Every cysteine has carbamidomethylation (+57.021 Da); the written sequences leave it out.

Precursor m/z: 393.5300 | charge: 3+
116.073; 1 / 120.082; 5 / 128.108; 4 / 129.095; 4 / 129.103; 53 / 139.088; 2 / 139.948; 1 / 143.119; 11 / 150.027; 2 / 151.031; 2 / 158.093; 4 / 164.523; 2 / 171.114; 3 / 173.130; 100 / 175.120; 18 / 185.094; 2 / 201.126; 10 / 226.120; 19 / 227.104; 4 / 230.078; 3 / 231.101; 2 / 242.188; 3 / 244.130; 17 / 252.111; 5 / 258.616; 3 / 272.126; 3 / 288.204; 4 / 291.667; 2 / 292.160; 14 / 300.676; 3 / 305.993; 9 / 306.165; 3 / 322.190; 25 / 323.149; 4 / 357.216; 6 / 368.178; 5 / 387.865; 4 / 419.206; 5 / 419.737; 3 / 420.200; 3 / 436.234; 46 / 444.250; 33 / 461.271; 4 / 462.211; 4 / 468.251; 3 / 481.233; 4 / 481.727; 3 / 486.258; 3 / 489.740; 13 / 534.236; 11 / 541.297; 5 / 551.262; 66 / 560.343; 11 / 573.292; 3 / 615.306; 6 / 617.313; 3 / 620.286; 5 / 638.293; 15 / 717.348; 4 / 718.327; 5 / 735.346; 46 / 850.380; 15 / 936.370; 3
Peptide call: SLKDPSN(deam)NFR
Conf.: 90%
Formula: C50H79N15O18
Share of listed intensity explained: 67%
Protein: CASP8 and FADD-like apoptosis regulator (CFLAR, O15519)
Organism: Homo sapiens
Observed mass: 1177.568 Da
Order not shown by the fragments: S1-L2
Labelled peaks:
116.073; 1 = ? / 120.082; 5 = imm F / 128.108; 4 = ? / 129.095; 4 = ? / 129.103; 53 = ? / 139.088; 2 = ? / 139.948; 1 = ? / 143.119; 11 = ? / 150.027; 2 = ? / 151.031; 2 = ? / 158.093; 4 = y(1)-17 / 164.523; 2 = ? / 171.114; 3 = ? / 173.130; 100 = a(2) / 175.120; 18 = y(1) / 185.094; 2 = int(PS) / 201.126; 10 = b(2) / 226.120; 19 = ? / 227.104; 4 = ? / 230.078; 3 = int(N(deam)N) / 231.101; 2 = ? / 242.188; 3 = int(LK) / 244.130; 17 = int(KD) / 252.111; 5 = ? / 258.616; 3 = ? / 272.126; 3 = ? / 288.204; 4 = ? / 291.667; 2 = ? / 292.160; 14 = ? / 300.676; 3 = ? / 305.993; 9 = ? / 306.165; 3 = ? / 322.190; 25 = y(2) / 323.149; 4 = ? / 357.216; 6 = int(LKD) / 368.178; 5 = y(6)(2+) / 387.865; 4 = ? / 419.206; 5 = y(3)-17 / 419.737; 3 = ? / 420.200; 3 = b(8)-18(2+) / 436.234; 46 = y(3) / 444.250; 33 = b(4) / 461.271; 4 = ? / 462.211; 4 = ? / 468.251; 3 = ? / 481.233; 4 = ? / 481.727; 3 = ? / 486.258; 3 = ? / 489.740; 13 = y(8)(2+) / 534.236; 11 = y(4)-17 / 541.297; 5 = ? / 551.262; 66 = y(4) / 560.343; 11 = ? / 573.292; 3 = ? / 615.306; 6 = ? / 617.313; 3 = ? / 620.286; 5 = y(5)-18 / 638.293; 15 = y(5) / 717.348; 4 = ? / 718.327; 5 = y(6)-17 / 735.346; 46 = y(6) / 850.380; 15 = y(7) / 936.370; 3 = ?

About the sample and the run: Material from Homo sapiens was analysed. Proteolysis was carried out with trypsin. Ions fragmented via HCD.